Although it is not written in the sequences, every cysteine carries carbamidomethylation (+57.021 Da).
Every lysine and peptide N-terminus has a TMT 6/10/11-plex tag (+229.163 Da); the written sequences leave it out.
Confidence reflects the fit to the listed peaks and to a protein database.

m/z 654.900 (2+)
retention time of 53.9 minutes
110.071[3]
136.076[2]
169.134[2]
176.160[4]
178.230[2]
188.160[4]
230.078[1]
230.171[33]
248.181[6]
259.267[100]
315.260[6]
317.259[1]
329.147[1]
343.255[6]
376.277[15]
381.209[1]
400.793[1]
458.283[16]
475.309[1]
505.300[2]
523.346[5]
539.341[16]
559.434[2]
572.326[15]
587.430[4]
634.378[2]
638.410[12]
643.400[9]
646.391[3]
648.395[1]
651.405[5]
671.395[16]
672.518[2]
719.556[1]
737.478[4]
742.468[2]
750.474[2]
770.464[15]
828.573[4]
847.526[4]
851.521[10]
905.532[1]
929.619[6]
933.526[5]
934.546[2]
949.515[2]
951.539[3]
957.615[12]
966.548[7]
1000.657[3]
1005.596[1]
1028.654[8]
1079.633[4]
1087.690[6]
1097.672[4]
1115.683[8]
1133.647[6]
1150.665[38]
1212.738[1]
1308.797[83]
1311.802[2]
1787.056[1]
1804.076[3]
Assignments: 136.076 is immonium Y, 230.171 is intact tag, 315.260 is a1, 329.147 is DNV internal, 343.255 is b1, 376.277 is y1, 458.283 is b2, 539.341 is y2, 572.326 is b3, 638.410 is y3, 643.400 is a4, 646.391 is parent-NH3++, 671.395 is b4, 737.478 is y4, 742.468 is a5, 770.464 is b5, 851.521 is y5, 905.532 is a6, 933.526 is b6, 949.515 is y6-NH3, 966.548 is y6, 1308.797 is parent
Best hit: LDNVVYK (prob. 99%)
PTMs: only the fixed ones
Theoretical neutral mass: 1307.7855 Da
Matched intensity: 51%
Organism: Bacillus subtilis
Observed mass: 1307.785 Da
Stretches of unproven order: none
Further peaks fit a co-eluting peptide: KIQEASPVQFK, 3+, precursor 654.74. Ions: 523.346 is y2, 651.405 is y3, 750.474 is y4, 828.573 is b3, 847.526 is y5, 957.615 is b4, 1005.596 is y7, 1028.654 is b5, 1115.683 is b6, 1212.738 is b7, 1311.802 is b8

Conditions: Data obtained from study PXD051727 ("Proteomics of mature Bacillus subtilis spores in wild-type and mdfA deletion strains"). The sample derives from Bacillus subtilis PY79. Sample conditions: strain: PY79; material: mature spores; extract: high pH reversed-phase peptide fraction; fraction: 6. Enzymatic digestion was performed using trypsin. Run on Orbitrap Fusion.